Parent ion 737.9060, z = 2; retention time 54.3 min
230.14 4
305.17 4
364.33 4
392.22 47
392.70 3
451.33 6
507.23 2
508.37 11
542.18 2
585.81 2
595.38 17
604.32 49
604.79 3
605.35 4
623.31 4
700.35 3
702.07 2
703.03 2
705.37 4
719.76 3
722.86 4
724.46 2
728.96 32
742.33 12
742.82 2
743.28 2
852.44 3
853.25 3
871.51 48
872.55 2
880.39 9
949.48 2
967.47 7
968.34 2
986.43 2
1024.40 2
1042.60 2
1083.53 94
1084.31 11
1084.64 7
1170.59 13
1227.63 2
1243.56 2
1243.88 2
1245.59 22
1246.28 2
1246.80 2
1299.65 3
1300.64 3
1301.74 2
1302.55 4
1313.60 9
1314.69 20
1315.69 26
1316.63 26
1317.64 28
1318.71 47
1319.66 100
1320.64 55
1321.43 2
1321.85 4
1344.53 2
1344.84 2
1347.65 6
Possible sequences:
#1 [TMTpro]-SPDEFSGK[TMTpro]: 99%
Chemical formula: C53[13C]14H105N11[15N]4O21; Precursor mass error: +0.9 ppm; Bond coverage: 6 of 7; Precursor neutral mass: 1473.797 Da
Annotation: 451.33 y1 | 508.37 y2 | 595.38 y3 | 742.33 y4 | 871.51 y5 | 1083.53 y7 | 392.22 b1 | 604.32 b3 | 880.39 b5 | 967.47 b6 | 1024.40 b7 | 724.46 y4-H2O | 949.48 b6-H2O | 364.33 a1 | 705.37 a4 | 852.44 a5 | 728.96 parent-H2O(2+) | 872.55 y5 M+1 | 968.34 b6 M+1

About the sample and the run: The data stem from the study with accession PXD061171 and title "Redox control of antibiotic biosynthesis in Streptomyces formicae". The sample originates from Streptomyces formicae. Experimental condition: material: whole-cell biomass; medium: SFM agar; time: 5 days growth. The proteins had been digested by trypsin. Spectra were recorded on Orbitrap Eclipse using CID fragmentation. Fragments were measured at unit resolution, so match them within 0.5 m/z.